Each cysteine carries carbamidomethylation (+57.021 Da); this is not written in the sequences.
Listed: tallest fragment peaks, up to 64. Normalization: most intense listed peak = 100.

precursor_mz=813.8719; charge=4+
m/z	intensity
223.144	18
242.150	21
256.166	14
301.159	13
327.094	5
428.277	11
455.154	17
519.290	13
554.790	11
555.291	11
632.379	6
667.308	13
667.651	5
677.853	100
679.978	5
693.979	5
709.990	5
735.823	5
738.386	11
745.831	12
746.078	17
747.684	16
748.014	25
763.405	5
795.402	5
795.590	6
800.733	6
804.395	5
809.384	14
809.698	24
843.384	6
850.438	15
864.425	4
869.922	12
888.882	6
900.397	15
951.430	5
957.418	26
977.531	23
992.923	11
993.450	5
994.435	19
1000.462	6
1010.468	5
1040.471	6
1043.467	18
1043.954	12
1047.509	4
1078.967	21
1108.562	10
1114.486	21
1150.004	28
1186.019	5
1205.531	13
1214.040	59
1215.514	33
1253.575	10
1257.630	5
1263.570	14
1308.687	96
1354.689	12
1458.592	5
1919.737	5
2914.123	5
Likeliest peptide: AAIQGNGDVGAAAATAHNGFSCSNCSMLSERK (99%)
Molecular formula: C130H210N44O48S3 | Matched intensity: 35% | Protein: SUN domain-containing protein 1 (SUN1, O94901) | Species: Homo sapiens
Peak assignments:
223.144	18	?
242.150	21	?
256.166	14	b3
301.159	13	?
327.094	5	?
428.277	11	?
455.154	17	?
519.290	13	y4
554.790	11	?
555.291	11	b6
632.379	6	y5
667.308	13	?
667.651	5	?
677.853	100	?
679.978	5	?
693.979	5	?
709.990	5	?
735.823	5	?
738.386	11	?
745.831	12	?
746.078	17	?
747.684	16	?
748.014	25	?
763.405	5	y6
795.402	5	?
795.590	6	?
800.733	6	?
804.395	5	?
809.384	14	b9-NH3
809.698	24	y23+++
843.384	6	?
850.438	15	y7
864.425	4	?
869.922	12	?
888.882	6	y15++
900.397	15	?
951.430	5	?
957.418	26	y16++
977.531	23	?
992.923	11	y17++
993.450	5	y8-NH3
994.435	19	?
1000.462	6	?
1010.468	5	y8
1040.471	6	?
1043.467	18	y18++
1043.954	12	?
1047.509	4	?
1078.967	21	y19++
1108.562	10	?
1114.486	21	y20++
1150.004	28	y21++
1186.019	5	?
1205.531	13	y23-NH3++
1214.040	59	y23++
1215.514	33	?
1253.575	10	?
1257.630	5	?
1263.570	14	y24++
1308.687	96	?
1354.689	12	?
1458.592	5	y12
1919.737	5	?
2914.123	5	?

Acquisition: The sample was obtained from Homo sapiens. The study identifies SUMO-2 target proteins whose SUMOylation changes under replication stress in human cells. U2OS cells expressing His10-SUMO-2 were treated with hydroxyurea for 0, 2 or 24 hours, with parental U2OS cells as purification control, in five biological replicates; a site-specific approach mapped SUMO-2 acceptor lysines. The sample: strain: U2OS; treatment: hydroxyurea; time: 2 h; extract: His10-SUMO-2 conjugate purification (denaturing). Cleaved with trypsin. Dissociation method: HCD.